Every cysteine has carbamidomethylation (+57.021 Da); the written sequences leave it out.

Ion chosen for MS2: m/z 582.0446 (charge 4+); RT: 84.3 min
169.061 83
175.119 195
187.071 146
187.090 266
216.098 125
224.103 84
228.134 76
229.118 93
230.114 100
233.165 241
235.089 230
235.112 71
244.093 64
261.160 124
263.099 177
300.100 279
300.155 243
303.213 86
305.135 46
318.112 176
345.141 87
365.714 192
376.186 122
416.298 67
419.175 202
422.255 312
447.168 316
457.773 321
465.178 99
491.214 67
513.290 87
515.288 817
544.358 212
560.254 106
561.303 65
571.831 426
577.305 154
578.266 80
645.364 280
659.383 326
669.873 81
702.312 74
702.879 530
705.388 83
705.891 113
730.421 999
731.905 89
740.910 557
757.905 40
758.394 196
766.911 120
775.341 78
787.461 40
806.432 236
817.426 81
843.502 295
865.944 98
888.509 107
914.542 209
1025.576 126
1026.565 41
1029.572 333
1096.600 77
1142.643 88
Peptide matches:
  EGMFLNTQDFLDAIADQLKR: 99%
Formula: C102H161N27O33S; Share of listed intensity explained: 75%; Protein match: Isocitrate dehydrogenase [NADP] (PSYICH_LOCUS5210, A0A9P0CM69); Species: Psylliodes chrysocephalus; Residues whose order the peaks leave open: E1-G2
Peak assignments: 169.061 [b2-H2O]; 175.119 [y1]; 187.071 [b2]; 216.098 [int. NT]; 228.134 [int. LN]; 229.118 [int. LD]; 230.114 [int. TQ]; 233.165 [int. FL-CO]; 244.093 [int. QD]; 261.160 [int. FL]; 300.100 [b3-H2O]; 300.155 [int. LDA]; 303.213 [y2]; 318.112 [b3]; 345.141 [int. TQD]; 365.714 [y6++]; 376.186 [int. DFL]; 416.298 [y3]; 422.255 [y7++]; 447.168 [b4-H2O]; 457.773 [y8++]; 465.178 [b4]; 491.214 [int. DFLD]; 515.288 [y9++]; 544.358 [y4]; 560.254 [b5-H2O]; 571.831 [y10++]; 578.266 [b5]; 645.364 [y11++]; 659.383 [y5]; 702.879 [y12++]; 730.421 [y6]; 757.905 [y13-H2O++]; 758.394 [y13-NH3++]; 766.911 [y13++]; 775.341 [b7-H2O]; 817.426 [y14++]; 843.502 [y7]; 865.944 [y15-NH3++]; 914.542 [y8]; 1029.572 [y9]; 1142.643 [y10]

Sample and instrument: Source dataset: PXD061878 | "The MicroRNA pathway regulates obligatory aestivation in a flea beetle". The origin of the sample is Psylliodes chrysocephalus. The sample: material: whole body, adult females (pool of 4). The proteins were cleaved with trypsin. Which instrument and fragmentation? Q Exactive and HCD.